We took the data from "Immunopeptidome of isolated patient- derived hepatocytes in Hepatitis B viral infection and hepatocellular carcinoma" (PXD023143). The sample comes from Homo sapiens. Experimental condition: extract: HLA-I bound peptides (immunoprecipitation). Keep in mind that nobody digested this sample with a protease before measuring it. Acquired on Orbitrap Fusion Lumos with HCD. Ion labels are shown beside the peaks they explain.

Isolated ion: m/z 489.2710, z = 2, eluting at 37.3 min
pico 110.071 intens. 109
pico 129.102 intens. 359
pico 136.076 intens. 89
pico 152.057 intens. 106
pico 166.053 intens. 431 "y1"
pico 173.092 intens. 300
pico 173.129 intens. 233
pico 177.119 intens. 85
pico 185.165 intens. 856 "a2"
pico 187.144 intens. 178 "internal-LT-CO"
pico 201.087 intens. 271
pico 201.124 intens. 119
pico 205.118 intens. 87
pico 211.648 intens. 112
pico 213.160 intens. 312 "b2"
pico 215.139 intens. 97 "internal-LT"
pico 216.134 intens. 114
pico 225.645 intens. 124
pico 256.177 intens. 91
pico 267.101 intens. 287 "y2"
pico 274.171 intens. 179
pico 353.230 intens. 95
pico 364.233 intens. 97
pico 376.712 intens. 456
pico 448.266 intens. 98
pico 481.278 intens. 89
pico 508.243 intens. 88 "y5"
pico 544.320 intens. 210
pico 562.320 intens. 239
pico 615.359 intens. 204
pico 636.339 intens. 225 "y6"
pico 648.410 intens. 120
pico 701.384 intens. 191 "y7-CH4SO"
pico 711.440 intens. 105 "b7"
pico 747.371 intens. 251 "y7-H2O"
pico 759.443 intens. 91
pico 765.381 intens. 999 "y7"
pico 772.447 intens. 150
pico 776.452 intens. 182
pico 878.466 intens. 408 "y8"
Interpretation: VLEKAGLTM(ox), probability 0.99
Chemical formula: C42H76N10O14S; Mass error: +1.2 ppm; Bond coverage: 6 of 8; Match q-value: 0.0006; Organism: Homo sapiens; Neutral mass: 976.527 Da; Order taken from the database: A5-L7